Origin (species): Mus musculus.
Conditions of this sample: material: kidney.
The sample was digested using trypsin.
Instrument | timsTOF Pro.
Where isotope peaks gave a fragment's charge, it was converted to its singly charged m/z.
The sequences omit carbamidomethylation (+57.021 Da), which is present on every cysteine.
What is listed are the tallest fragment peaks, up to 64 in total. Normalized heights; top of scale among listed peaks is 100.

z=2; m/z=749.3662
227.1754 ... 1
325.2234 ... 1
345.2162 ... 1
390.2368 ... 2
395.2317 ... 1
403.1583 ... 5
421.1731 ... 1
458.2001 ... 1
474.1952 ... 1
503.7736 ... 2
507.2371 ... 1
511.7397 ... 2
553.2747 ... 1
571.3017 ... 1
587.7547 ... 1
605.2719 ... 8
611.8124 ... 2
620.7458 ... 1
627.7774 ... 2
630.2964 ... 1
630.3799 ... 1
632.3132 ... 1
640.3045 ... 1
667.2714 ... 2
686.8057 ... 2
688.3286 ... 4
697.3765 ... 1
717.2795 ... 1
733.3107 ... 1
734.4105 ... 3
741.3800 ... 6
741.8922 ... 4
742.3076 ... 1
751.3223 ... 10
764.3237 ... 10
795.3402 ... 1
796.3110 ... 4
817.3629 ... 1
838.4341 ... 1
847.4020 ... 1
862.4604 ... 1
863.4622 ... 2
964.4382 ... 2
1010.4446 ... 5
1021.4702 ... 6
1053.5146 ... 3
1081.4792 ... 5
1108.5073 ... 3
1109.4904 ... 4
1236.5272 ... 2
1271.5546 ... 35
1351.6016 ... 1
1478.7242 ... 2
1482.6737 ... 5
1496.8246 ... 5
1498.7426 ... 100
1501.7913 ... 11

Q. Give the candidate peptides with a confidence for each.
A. {"LIYSGK[Lactyl]QMNDEK": 0.90}

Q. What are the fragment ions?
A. y10+ = 1271.55; y6+ = 764.32; y8+ = 1021.47; y9+ = 1108.51; b6+ = 734.41; y10-NH3++ = 627.78; b3+ = 390.24; y7+ = 964.44; b11+ = 1351.60; b7+ = 862.46; b2+ = 227.18

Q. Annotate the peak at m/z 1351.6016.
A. What appears at m/z 1351.6016 is b11+, namely the first 11 residues (LIYSGKQMNDE), charge 1+.

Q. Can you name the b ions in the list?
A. b2, b3, b6, b7 and b11.